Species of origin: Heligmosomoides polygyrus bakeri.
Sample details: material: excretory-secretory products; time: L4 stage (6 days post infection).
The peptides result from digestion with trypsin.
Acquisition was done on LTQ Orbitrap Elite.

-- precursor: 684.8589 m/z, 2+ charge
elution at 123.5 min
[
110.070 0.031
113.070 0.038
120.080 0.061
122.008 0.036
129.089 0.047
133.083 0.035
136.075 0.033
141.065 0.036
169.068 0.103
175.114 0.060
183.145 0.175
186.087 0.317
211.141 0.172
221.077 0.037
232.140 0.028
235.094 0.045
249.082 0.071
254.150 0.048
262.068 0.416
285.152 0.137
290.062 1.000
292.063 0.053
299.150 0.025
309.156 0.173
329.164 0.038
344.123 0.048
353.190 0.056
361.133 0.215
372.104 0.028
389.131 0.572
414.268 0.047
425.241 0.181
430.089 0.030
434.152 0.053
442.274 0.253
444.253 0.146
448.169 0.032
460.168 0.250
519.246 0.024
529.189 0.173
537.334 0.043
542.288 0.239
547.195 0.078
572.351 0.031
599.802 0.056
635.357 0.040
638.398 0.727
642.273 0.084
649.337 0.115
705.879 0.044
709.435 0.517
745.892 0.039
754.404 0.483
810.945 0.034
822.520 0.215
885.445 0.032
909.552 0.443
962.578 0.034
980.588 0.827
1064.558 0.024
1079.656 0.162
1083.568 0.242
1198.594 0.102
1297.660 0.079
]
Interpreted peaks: 290.062 = b2 | 980.588 = y10 | 638.398 = y6 | 389.131 = b3 | 709.435 = y7 | 909.552 = y9 | 262.068 = a2 | 442.274 = y4 | 460.168 = b4 | 361.133 = a3 | 822.520 = y8 | 529.189 = b5-H2O | 1079.656 = y11 | 642.273 = b6-H2O | 547.195 = b5 | 113.070 = a1 | 141.065 = b1 | 962.578 = y10-H2O | 372.104 = b3-NH3 | 232.140 = y2
Likeliest peptide: (+26)-NC(mmts)VASLAPVPLGR (90%)
Mods: an acetaldehyde adduct on the N-terminus and methylthio (MMTS) blocking on C2 | Intensity explained: 61% | Protein's organism: Heligmosomoides polygyrus | Neutral mass: 1367.703 Da | Stretches of unproven order: P8-V9, P10-L11, G12-R13